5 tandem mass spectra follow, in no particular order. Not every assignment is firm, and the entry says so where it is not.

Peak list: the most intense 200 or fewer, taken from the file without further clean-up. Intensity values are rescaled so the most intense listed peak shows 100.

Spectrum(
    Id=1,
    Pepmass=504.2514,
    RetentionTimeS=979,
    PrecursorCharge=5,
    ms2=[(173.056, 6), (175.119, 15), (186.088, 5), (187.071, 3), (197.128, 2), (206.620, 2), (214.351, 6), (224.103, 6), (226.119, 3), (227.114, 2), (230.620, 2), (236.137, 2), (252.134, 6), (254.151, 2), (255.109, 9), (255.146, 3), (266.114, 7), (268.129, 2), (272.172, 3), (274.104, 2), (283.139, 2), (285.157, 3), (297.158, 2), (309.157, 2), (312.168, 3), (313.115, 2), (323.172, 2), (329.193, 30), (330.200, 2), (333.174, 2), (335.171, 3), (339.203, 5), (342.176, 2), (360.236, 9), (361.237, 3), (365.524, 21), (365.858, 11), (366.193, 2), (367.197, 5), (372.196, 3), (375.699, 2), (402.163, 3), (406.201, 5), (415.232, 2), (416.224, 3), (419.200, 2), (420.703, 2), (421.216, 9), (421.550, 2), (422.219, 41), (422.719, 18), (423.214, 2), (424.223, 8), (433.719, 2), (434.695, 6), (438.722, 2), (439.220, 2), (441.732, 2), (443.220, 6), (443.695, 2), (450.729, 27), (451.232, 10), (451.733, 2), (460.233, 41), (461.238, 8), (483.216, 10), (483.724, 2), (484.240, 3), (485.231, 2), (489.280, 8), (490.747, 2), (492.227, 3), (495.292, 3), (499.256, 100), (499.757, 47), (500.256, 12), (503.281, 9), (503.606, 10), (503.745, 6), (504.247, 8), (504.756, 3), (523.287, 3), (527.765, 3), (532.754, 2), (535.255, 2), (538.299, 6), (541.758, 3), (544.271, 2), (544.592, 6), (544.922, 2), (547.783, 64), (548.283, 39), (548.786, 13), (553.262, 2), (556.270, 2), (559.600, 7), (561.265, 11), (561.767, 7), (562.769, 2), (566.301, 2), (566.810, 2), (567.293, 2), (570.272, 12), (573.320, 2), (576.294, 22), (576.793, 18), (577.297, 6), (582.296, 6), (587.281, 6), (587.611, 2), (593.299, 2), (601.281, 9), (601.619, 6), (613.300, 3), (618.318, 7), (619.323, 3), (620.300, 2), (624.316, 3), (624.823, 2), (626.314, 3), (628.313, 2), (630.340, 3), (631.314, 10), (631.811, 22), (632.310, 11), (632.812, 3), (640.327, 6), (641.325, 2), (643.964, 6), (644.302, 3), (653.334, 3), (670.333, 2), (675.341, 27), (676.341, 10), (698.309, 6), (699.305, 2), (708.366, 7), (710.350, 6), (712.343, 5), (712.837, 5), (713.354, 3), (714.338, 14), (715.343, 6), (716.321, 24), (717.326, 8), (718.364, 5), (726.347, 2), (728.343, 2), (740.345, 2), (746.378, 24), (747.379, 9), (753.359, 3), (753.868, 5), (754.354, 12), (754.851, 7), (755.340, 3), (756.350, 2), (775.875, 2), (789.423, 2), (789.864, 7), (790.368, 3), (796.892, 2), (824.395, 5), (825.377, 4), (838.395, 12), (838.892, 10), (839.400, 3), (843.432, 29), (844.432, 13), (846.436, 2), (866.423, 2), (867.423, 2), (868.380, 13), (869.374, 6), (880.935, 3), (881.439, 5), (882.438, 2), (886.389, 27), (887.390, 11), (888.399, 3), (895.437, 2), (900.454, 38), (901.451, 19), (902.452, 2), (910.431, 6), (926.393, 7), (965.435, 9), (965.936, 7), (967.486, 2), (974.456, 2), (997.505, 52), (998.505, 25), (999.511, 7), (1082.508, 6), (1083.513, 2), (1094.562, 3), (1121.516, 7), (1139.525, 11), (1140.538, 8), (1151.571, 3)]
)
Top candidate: GETGAPGLKGENGLPGENGAPGPMGPR
Confidence in the match: fairly high
Also possible: none close
Modifications: none | Precursor mass error: +5.1 ppm | Backbone bonds with an ion: 10 of 26 | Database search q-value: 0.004 | Order taken from the database: G1-E2, T3-E11, L14-P15, E17-P23
Identified fragments: 175.12 (y(1)); 187.07 (b(2)); 226.12 (int(GAP)); 230.62 (y(4)++); 252.13 (int(PGP)); 255.15 (y(2)-NH3); 272.17 (y(2)); 283.14 (int(GAPG)); 285.16 (int(NGL)); 312.17 (y(3)-NH3); 323.17 (int(APGP)); 329.19 (y(3)); 330.20 (y(3) 13C); 339.20 (int(APGL)); 460.23 (y(4)); 461.24 (y(4) 13C); 499.26 (b(11)++); 499.76 (b(11)++ 13C); 500.26 (b(11)++ 13C2); 504.25 (precursor^5); 532.75 (y(11)-H2O++); 541.76 (y(11)++); 556.27 (b(12)++); 561.27 (y(12)-H2O++); 561.77 (y(12)-H2O++ 13C); 570.27 (y(12)++); 675.34 (y(14)++); 718.36 (b(16)++); 997.51 (b(11)); 998.51 (b(11) 13C); 999.51 (b(11) 13C2); 1082.51 (y(11)); 1083.51 (y(11) 13C); 1121.52 (y(12)-H2O); 1139.53 (y(12)); 1140.54 (y(12) 13C)

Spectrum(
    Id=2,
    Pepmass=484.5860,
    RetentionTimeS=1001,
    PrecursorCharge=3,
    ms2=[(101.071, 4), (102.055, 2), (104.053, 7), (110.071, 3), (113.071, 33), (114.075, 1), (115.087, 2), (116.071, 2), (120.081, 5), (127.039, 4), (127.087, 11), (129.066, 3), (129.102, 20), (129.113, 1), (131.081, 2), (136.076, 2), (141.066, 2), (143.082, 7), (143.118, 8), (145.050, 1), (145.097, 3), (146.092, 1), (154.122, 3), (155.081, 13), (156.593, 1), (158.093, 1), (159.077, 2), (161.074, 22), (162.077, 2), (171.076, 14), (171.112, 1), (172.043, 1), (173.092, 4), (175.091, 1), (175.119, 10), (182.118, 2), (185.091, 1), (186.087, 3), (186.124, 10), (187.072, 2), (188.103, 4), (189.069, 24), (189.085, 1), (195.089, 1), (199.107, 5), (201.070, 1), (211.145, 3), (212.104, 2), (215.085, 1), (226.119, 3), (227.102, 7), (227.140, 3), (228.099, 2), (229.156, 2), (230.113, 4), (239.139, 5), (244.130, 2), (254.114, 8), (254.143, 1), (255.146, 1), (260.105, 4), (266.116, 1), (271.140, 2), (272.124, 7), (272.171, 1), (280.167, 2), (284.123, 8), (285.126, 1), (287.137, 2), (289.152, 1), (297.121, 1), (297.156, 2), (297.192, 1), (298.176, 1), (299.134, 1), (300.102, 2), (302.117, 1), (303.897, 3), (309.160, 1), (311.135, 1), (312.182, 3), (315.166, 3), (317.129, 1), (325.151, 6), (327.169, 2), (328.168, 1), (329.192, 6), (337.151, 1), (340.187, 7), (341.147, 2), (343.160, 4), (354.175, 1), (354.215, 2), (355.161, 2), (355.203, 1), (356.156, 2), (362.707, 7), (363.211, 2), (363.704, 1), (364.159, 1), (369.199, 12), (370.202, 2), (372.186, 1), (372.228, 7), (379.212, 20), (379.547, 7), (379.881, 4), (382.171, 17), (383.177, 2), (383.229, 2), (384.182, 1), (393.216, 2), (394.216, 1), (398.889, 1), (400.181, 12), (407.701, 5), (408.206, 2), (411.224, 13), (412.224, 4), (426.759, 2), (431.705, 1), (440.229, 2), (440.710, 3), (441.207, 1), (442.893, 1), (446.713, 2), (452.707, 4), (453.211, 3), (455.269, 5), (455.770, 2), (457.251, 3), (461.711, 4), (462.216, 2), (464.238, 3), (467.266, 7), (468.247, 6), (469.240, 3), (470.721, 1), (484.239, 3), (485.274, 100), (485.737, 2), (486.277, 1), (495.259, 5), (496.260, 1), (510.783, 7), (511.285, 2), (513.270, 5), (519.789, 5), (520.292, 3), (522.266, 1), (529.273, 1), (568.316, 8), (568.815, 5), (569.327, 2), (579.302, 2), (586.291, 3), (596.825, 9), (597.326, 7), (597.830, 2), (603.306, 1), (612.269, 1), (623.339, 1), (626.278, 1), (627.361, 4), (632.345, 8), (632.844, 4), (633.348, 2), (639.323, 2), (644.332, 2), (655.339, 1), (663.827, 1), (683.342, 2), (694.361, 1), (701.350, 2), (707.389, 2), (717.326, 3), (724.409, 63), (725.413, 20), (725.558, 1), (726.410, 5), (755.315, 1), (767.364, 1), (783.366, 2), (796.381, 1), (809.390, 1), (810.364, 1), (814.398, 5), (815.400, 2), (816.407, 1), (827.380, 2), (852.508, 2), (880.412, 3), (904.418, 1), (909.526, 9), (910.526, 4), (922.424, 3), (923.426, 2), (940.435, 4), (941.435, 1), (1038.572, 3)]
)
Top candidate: GMAGPEGKPGLQGPR
Confidence in the match: high
Also possible: none close
Modifications: none | Precursor mass error: +0.7 ppm | Backbone bonds with an ion: 12 of 14 | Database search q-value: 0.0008 | Order taken from the database: G1-M2, G10-L11
Identified fragments: 101.07 (Q immonium); 102.06 (E immonium); 104.05 (M immonium); 129.11 (R immonium); 158.09 (y(1)-NH3); 161.07 (a(2)); 162.08 (a(2) 13C); 175.12 (y(1)); 189.07 (b(2)); 226.12 (int(AGP)); 260.11 (b(3)); 266.12 (int(GPE-H2O)); 272.17 (y(2)); 284.12 (int(GPE)); 285.13 (int(GPE) 13C); 297.16 (int(EGK-H2O)); 315.17 (int(EGK)); 317.13 (b(4)); 329.19 (y(3)); 341.15 (int(GPEG)); 355.16 (int(AGPE)); 356.16 (b(8)-NH3++); 362.71 (y(7)++); 363.21 (y(7)++ 13C); 426.76 (y(8)++); 440.23 (y(4)-NH3); 455.27 (y(9)++); 455.77 (y(9)++ 13C); 457.25 (y(4)); 510.78 (y(10)-H2O++); 511.29 (y(10)-H2O++ 13C); 519.79 (y(10)++); 520.29 (y(10)++ 13C); 568.32 (y(11)++); 568.82 (y(11)++ 13C); 596.83 (y(12)++); 597.33 (y(12)++ 13C); 597.83 (y(12)++ 13C2); 623.34 (y(13)-H2O++); 627.36 (y(6)); 632.35 (y(13)++); 632.84 (y(13)++ 13C); 633.35 (y(13)++ 13C2); 639.32 (b(14)++); 707.39 (y(7)-NH3); 724.41 (y(7)); 725.41 (y(7) 13C); 852.51 (y(8)); 909.53 (y(9)); 910.53 (y(9) 13C); 1038.57 (y(10))

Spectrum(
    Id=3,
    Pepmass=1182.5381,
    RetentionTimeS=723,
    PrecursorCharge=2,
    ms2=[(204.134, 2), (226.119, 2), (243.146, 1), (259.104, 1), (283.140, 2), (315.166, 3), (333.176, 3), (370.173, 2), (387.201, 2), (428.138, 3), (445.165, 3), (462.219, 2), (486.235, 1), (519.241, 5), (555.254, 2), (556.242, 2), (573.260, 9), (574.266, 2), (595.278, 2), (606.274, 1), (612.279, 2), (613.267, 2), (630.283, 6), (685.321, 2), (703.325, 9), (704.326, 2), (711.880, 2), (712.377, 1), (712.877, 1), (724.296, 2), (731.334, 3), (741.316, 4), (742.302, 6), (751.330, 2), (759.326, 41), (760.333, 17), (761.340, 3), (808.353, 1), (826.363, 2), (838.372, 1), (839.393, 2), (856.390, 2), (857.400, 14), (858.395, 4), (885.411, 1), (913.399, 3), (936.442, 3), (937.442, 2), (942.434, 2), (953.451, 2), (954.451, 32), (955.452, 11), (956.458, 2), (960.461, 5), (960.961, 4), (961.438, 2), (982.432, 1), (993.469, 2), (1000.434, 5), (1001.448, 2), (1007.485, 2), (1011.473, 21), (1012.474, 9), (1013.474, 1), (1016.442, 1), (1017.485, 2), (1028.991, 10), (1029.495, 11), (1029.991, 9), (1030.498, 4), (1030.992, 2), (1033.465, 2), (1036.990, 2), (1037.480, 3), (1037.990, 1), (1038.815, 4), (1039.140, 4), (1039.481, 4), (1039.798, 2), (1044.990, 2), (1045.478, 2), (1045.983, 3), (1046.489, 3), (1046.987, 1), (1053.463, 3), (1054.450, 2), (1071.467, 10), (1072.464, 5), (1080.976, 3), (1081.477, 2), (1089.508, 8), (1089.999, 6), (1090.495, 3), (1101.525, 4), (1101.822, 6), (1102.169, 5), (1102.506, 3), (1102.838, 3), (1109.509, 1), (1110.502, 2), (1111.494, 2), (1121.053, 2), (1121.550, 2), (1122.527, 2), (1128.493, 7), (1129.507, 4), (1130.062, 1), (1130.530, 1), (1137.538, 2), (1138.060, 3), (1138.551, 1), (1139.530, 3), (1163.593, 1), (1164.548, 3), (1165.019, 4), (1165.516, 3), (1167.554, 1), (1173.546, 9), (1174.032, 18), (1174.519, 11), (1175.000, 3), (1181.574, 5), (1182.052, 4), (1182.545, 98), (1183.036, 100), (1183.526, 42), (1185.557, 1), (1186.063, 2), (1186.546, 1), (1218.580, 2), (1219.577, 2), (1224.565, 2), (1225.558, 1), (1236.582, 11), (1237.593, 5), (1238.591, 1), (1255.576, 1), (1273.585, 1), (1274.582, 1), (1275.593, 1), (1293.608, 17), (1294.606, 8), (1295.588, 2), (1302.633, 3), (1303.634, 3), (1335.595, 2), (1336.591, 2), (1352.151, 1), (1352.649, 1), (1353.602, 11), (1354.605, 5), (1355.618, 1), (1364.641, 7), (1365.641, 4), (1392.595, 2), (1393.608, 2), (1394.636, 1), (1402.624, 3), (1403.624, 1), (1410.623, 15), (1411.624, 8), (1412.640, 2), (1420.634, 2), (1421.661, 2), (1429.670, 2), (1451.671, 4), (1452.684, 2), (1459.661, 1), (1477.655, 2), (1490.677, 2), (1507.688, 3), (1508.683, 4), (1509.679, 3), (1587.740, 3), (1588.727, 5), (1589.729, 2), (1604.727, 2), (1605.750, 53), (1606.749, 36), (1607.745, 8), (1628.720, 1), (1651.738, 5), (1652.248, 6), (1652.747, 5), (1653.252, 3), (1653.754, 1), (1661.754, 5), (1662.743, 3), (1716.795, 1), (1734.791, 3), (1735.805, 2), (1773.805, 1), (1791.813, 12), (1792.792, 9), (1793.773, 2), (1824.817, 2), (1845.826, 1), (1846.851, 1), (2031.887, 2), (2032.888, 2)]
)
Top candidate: GESGNKGEPGSAGPQGPPGPSGEEGK
Confidence in the match: high
Also possible: none close
Modifications: none | Precursor mass error: -0.4 ppm | Backbone bonds with an ion: 23 of 25 | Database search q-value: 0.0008 | Order taken from the database: G1-E2, G25-K26
Identified fragments: 204.13 (y(2)); 226.12 (int(PQ)); 243.15 (int(NK)); 259.10 (int(SGN)); 283.14 (int(GPQ)); 315.17 (y(3)-H2O); 333.18 (y(3)); 370.17 (int(PGSAG)); 387.20 (int(SGNK)); 428.14 (b(5)-NH3); 445.17 (b(5)); 462.22 (y(4)); 519.24 (y(5)); 555.25 (b(6)-H2O); 556.24 (b(6)-NH3); 573.26 (b(6)); 574.27 (b(6) 13C); 606.27 (y(6)); 612.28 (b(7)-H2O); 613.27 (b(14)++); 630.28 (b(7)); 685.32 (y(7)-H2O); 703.33 (y(7)); 704.33 (y(7) 13C); 731.33 (a(8)); 741.32 (b(8)-H2O); 742.30 (b(8)-NH3); 759.33 (b(8)); 760.33 (b(8) 13C); 761.34 (b(8) 13C2); 838.37 (b(9)-H2O); 839.39 (y(9)-H2O); 857.40 (y(9)); 885.41 (a(10)); 913.40 (b(10)); 936.44 (y(10)-H2O); 937.44 (y(10)-H2O 13C); 954.45 (y(10)); 955.45 (y(10) 13C); 956.46 (y(10) 13C2); 960.46 (y(21)++); 960.96 (y(21)++ 13C); 982.43 (b(11)-H2O); 993.47 (y(11)-H2O); 1000.43 (b(11)); 1011.47 (y(11)); 1012.47 (y(11) 13C); 1013.47 (y(11) 13C2); 1016.44 (b(23)++); 1017.49 (y(22)++); 1036.99 (y(23)-H2O++); 1037.48 (y(23)-NH3++); 1037.99 (y(23)-NH3++ 13C); 1045.98 (y(23)++); 1046.49 (y(23)++ 13C); 1046.99 (y(23)++ 13C2); 1053.46 (b(12)-H2O); 1054.45 (b(12)-NH3); 1071.47 (b(12)); 1072.46 (b(12) 13C); 1080.98 (b(24)++); 1081.48 (b(24)++ 13C); 1089.51 (y(24)++); 1128.49 (b(13)); 1139.53 (y(12)); 1174.03 (precursor-NH3++); 1182.55 (precursor++); 1218.58 (y(13)-H2O); 1219.58 (y(13)-H2O 13C); 1236.58 (y(13)); 1237.59 (y(13) 13C); 1238.59 (y(13) 13C2); 1275.59 (y(14)-H2O); 1293.61 (y(14)); 1294.61 (y(14) 13C); 1335.60 (b(15)-H2O); 1336.59 (b(15)-H2O 13C); 1353.60 (b(15)); 1354.61 (b(15) 13C); 1355.62 (b(15) 13C2); 1364.64 (y(15)); 1365.64 (y(15) 13C); 1410.62 (b(16)); 1411.62 (b(16) 13C); 1451.67 (y(16)); 1452.68 (y(16) 13C); 1507.69 (b(17)); 1508.68 (y(17)); 1509.68 (y(17) 13C); 1587.74 (y(18)-H2O); 1588.73 (y(18)-NH3); 1589.73 (y(18)-NH3 13C); 1604.73 (b(18)); 1605.75 (y(18)); 1606.75 (y(18) 13C); 1607.75 (y(18) 13C2); 1661.75 (b(19)); 1716.80 (y(19)-H2O); 1734.79 (y(19)); 1735.81 (y(19) 13C); 1773.81 (y(20)-H2O); 1791.81 (y(20)); 1845.83 (b(21)); 2031.89 (b(23)); 2032.89 (b(23) 13C)

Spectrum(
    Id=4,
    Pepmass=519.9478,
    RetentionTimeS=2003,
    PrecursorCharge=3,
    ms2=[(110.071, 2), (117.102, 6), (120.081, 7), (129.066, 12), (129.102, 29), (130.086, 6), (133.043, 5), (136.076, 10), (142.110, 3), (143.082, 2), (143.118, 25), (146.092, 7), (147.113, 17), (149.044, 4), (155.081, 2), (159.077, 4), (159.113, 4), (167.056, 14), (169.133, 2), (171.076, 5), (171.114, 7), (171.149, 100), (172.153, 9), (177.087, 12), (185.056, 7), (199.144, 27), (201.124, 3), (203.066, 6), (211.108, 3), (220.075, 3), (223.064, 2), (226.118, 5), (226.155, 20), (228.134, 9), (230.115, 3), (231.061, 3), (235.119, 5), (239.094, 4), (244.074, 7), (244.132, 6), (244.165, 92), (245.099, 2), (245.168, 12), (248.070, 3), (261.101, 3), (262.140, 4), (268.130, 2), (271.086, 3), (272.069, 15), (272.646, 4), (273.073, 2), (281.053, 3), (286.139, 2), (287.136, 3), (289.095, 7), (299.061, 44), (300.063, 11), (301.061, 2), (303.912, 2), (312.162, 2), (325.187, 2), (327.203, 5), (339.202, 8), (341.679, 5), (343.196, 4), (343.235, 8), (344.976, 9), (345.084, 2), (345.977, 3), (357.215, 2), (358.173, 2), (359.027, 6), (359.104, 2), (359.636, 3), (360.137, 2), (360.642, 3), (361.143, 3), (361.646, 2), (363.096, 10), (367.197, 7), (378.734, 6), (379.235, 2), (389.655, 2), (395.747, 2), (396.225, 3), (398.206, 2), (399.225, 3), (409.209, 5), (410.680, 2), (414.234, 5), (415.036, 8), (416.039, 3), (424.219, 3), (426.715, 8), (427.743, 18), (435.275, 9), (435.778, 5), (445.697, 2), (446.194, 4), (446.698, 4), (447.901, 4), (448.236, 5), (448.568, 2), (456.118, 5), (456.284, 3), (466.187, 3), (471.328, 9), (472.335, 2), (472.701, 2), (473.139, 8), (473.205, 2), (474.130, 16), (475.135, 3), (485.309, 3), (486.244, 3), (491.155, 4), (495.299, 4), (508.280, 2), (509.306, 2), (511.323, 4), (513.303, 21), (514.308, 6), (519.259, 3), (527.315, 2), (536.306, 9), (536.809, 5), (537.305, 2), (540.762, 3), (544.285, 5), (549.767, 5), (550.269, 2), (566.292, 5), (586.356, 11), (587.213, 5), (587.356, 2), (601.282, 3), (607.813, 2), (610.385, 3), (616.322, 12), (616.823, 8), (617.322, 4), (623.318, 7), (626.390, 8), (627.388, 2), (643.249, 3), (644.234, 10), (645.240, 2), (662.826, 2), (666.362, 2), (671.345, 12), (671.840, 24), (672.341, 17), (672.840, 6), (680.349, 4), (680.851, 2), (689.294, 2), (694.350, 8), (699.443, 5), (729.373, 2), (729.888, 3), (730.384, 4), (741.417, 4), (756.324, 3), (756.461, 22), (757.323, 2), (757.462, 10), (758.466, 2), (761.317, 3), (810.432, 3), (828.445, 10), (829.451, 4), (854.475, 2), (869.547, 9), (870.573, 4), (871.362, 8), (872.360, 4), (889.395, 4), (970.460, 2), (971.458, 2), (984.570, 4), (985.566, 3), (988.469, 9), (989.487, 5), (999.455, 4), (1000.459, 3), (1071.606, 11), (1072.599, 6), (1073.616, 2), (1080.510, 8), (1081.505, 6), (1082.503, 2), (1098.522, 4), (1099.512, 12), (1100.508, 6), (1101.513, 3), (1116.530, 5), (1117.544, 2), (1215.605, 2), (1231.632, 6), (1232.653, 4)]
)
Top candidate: VVQC[Carbamidomethyl]SDLGLDKVPK
Confidence in the match: high
Also possible: none close
Modifications: carbamidomethylation on C4 | Precursor mass error: -1.1 ppm | Backbone bonds with an ion: 13 of 13 | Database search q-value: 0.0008 | Order taken from the database: none
Identified fragments: 129.10 (y(1)-H2O); 130.09 (y(1)-NH3); 133.04 (C(cam) immonium); 147.11 (y(1)); 171.15 (a(2)); 172.15 (a(2) 13C); 199.14 (b(2)); 226.16 (y(2)-H2O); 244.17 (y(2)); 245.17 (y(2) 13C); 286.14 (int(DLG)); 327.20 (b(3)); 343.20 (int(DKV)); 343.24 (y(3)); 345.08 (int(C[Carbamidomethyl]SD-H2O)); 357.22 (int(LDK)); 363.10 (int(C[Carbamidomethyl]SD)); 378.73 (y(7)++); 379.24 (y(7)++ 13C); 399.23 (int(DLGL)); 414.23 (int(GLDK)); 435.28 (y(8)++); 435.78 (y(8)++ 13C); 456.28 (int(LDKV)); 471.33 (y(4)); 472.34 (y(4) 13C); 491.16 (int(QC[Carbamidomethyl]SD)); 536.31 (y(10)++); 536.81 (y(10)++ 13C); 586.36 (y(5)); 587.36 (y(5) 13C); 607.81 (y(11)-NH3++); 616.32 (y(11)++); 616.82 (y(11)++ 13C); 617.32 (y(11)++ 13C2); 671.35 (y(12)-H2O++); 671.84 (y(12)-NH3++); 672.34 (y(12)-NH3++ 13C); 672.84 (y(12)-NH3++ 13C2); 680.35 (y(12)++); 680.85 (y(12)++ 13C); 689.29 (b(6)); 699.44 (y(6)); 729.89 (y(13)++); 730.38 (y(13)++ 13C); 756.46 (y(7)); 757.46 (y(7) 13C); 758.47 (y(7) 13C2); 869.55 (y(8)); 984.57 (y(9)); 985.57 (y(9) 13C); 1071.61 (y(10)); 1215.61 (b(11)); 1231.63 (y(11))

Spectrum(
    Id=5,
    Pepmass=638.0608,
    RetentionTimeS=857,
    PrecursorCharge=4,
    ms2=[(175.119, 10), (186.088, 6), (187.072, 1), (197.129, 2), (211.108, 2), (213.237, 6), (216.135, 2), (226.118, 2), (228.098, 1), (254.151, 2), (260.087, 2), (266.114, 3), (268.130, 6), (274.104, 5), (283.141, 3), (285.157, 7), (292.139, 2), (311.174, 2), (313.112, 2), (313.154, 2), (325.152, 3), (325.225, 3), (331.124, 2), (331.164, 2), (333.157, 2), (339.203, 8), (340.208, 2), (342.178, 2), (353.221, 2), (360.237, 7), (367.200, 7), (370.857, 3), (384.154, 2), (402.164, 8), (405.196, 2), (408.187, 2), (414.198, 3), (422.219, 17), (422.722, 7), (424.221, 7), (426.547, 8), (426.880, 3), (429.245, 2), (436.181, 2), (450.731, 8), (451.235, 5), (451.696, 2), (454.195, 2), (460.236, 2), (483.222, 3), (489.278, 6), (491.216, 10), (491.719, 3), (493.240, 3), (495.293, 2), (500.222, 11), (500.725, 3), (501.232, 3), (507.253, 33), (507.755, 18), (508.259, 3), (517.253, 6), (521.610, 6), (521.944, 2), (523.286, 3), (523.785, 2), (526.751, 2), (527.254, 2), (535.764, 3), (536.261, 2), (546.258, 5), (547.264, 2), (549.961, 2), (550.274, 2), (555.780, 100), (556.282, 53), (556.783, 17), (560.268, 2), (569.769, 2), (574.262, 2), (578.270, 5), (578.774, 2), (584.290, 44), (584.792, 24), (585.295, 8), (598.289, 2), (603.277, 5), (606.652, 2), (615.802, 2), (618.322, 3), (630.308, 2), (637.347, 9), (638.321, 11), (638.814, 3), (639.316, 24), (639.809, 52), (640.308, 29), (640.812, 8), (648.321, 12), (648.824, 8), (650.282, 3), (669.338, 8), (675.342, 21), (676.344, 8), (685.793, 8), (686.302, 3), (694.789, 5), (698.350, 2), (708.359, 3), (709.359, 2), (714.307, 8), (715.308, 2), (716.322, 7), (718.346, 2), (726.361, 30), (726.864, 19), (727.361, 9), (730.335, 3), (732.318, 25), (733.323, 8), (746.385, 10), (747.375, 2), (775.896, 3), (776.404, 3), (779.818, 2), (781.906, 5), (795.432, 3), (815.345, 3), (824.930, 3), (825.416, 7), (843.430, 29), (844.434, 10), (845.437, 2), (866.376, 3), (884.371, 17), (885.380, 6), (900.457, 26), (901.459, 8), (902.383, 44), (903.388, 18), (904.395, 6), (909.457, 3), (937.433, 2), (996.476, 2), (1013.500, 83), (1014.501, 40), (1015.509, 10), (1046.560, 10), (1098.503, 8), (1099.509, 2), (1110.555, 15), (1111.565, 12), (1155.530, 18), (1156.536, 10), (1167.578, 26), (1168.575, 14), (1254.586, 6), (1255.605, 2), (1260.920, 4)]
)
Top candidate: no peptide assigned

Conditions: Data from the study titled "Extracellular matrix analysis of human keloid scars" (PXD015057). The material is from Homo sapiens. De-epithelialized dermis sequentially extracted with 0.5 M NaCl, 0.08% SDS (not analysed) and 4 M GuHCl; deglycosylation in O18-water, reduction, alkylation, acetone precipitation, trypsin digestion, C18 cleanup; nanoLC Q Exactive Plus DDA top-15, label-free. enzyme=trypsin.